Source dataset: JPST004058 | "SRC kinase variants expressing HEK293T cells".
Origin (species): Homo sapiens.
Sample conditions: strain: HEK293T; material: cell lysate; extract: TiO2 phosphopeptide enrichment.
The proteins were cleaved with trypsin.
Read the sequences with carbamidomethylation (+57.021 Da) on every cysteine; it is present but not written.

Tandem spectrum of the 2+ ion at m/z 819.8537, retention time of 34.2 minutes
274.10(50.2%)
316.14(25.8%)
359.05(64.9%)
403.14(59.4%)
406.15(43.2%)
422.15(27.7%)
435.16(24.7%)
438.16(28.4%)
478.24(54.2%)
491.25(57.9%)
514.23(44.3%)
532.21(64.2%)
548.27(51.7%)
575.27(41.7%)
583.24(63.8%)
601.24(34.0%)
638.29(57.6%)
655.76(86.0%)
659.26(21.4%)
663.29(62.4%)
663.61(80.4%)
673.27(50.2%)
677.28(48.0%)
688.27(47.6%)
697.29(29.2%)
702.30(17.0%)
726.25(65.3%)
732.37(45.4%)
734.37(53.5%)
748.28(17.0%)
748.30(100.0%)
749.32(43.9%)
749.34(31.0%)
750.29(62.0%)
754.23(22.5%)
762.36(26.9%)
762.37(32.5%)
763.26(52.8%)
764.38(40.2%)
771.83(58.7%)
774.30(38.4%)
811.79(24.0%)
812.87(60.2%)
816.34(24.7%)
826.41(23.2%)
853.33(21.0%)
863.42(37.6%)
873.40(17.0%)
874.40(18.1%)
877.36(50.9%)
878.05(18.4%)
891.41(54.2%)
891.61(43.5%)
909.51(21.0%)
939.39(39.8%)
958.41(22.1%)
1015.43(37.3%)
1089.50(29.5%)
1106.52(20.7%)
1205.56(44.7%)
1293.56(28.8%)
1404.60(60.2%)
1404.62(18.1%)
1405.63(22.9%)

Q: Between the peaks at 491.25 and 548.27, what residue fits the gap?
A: Observed 57.02, residue mass 57.02, matched to glycine (G).

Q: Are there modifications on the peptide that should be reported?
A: No, nothing to report.

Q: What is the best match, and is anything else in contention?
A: EFITGDVEPTDAESE
Reliability: 0.99
Alternatives: none in contention

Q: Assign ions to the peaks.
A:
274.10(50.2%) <n/a>
316.14(25.8%) <n/a>
359.05(64.9%) <n/a>
403.14(59.4%) <n/a>
406.15(43.2%) <n/a>
422.15(27.7%) <n/a>
435.16(24.7%) <y4>
438.16(28.4%) <n/a>
478.24(54.2%) <n/a>
491.25(57.9%) <b4>
514.23(44.3%) <n/a>
532.21(64.2%) <n/a>
548.27(51.7%) <b5>
575.27(41.7%) <n/a>
583.24(63.8%) <n/a>
601.24(34.0%) <n/a>
638.29(57.6%) <n/a>
655.76(86.0%) <n/a>
659.26(21.4%) <n/a>
663.29(62.4%) <b6>
663.61(80.4%) <n/a>
673.27(50.2%) <n/a>
677.28(48.0%) <n/a>
688.27(47.6%) <n/a>
697.29(29.2%) <n/a>
702.30(17.0%) <n/a>
726.25(65.3%) <n/a>
732.37(45.4%) <n/a>
734.37(53.5%) <a7>
748.28(17.0%) <n/a>
748.30(100.0%) <y7>
749.32(43.9%) <n/a>
749.34(31.0%) <n/a>
750.29(62.0%) <n/a>
754.23(22.5%) <n/a>
762.36(26.9%) <n/a>
762.37(32.5%) <b7>
763.26(52.8%) <n/a>
764.38(40.2%) <n/a>
771.83(58.7%) <n/a>
774.30(38.4%) <n/a>
811.79(24.0%) <n/a>
812.87(60.2%) <n/a>
816.34(24.7%) <n/a>
826.41(23.2%) <n/a>
853.33(21.0%) <n/a>
863.42(37.6%) <n/a>
873.40(17.0%) <b8-H2O>
874.40(18.1%) <b8-H2O 13C>
877.36(50.9%) <n/a>
878.05(18.4%) <n/a>
891.41(54.2%) <b8>
891.61(43.5%) <n/a>
909.51(21.0%) <n/a>
939.39(39.8%) <n/a>
958.41(22.1%) <y9-H2O>
1015.43(37.3%) <n/a>
1089.50(29.5%) <b10>
1106.52(20.7%) <n/a>
1205.56(44.7%) <n/a>
1293.56(28.8%) <n/a>
1404.60(60.2%) <n/a>
1404.62(18.1%) <b13>
1405.63(22.9%) <b13 13C>

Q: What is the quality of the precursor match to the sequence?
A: The error is -1.0 ppm relative to the theoretical m/z of 819.8545.

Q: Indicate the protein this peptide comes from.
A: Nucleosome assembly protein 1-like 4 (NAP1L4, Q99733), residues 108 to 122.

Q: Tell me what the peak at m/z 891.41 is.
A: The ion at m/z 891.41 is b8, corresponding to the first 8 residues (EFITGDVE), charge 1+.

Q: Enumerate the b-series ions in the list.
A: b4, b5, b6, b7, b8, b10 and b13.